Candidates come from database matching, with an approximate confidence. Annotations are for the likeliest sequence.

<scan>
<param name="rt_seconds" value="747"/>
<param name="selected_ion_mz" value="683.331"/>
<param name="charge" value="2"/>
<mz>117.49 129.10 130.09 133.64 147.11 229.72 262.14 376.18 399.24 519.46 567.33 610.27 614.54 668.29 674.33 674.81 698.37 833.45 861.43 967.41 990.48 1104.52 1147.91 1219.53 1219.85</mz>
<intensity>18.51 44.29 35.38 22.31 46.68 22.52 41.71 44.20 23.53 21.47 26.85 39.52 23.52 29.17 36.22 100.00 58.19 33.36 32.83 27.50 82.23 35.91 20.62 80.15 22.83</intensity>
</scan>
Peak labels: 129.10 (y1-H2O), 130.09 (y1-NH3), 147.11 (y1), 262.14 (y2), 376.18 (y3), 399.24 (b3), 567.33 (b5), 610.27 (b10^2), 668.29 (y5), 674.33 (precursor-H2O^2), 674.81 (precursor-NH3^2), 698.37 (b6), 861.43 (b7), 967.41 (y8), 990.48 (b8), 1104.52 (b9), 1219.53 (b10)
Best hit: RKNPAMYENDK (99%)
Matched intensity: 81% | Cleavages seen: 7 of 10 | Protein: Cytochrome b-c1 complex subunit 8 (Uqcrq, Q9CQ69) | Species: Mus musculus | Precursor neutral mass: 1364.647 Da | Residues whose order the peaks leave open: R1-N3, P4-A5

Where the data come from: Species listed for the study: Homo sapiens and Mus musculus. Experimental condition: strain: C57BL/6; material: cerebellum; genotype: wild type; extract: whole tissue lysate (8 M urea); method: Orbitrap Exploris 480. Proteins were digested with trypsin. Fragmentation: HCD.